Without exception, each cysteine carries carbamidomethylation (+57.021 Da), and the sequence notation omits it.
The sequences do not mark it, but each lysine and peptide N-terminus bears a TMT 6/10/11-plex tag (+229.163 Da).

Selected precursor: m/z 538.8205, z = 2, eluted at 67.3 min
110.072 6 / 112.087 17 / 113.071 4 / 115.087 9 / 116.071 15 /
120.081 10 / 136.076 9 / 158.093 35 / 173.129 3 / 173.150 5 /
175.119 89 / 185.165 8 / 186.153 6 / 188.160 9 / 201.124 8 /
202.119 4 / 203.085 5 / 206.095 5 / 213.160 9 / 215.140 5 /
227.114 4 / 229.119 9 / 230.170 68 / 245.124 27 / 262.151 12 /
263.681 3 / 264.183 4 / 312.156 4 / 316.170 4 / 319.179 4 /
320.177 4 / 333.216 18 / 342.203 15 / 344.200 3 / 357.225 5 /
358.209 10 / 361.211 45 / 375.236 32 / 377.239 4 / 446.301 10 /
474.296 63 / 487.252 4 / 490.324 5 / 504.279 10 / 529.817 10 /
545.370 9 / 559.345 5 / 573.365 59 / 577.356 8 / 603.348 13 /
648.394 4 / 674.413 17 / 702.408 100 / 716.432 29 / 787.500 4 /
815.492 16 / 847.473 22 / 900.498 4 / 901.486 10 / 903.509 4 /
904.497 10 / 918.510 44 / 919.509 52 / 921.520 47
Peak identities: y1 +R (175.12) | y2 +S (262.15) | y3 +L (375.24) | y4 +E (504.28) | y5 +V (603.35) | y6 +L (716.43) | b1 +M (361.21) | b2 +L (474.30) | b3 +V (573.37) | b4 +E (702.41) | b5 +L (815.49) | y1-NH3 (158.09) | y2-NH3 (245.12) | y3-H2O (357.23) | y3-NH3 (358.21) | y4-NH3 (487.25) | a1 (333.22) | a2 (446.30) | a3 (545.37) | a4 (674.41) | a5 (787.50) | p-H2O++ (529.82) | internal-LS-CO (173.13) | internal-LV-CO (185.17) | internal-LS (201.12) | internal-LV (213.16) | internal-VE (229.12) | internal-LVE (342.20) | imm(R-NH3) (112.09) | whole tag (230.17)
Best match: MLVELSR
Posterior probability: 99%
Alternative assignments: nothing close
Modifications: only the fixed ones
Calculated monoisotopic mass: 1075.6263 Da
Precursor mass error: +0.2 ppm
Matched intensity: 69%
Neutral mass: 1075.626 Da
Order not shown by the fragments: none

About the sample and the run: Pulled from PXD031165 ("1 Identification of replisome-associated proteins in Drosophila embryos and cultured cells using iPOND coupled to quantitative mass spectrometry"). The sample material stems from Drosophila melanogaster. Proteins were digested with trypsin. For these spectra the fragmentation method was HCD.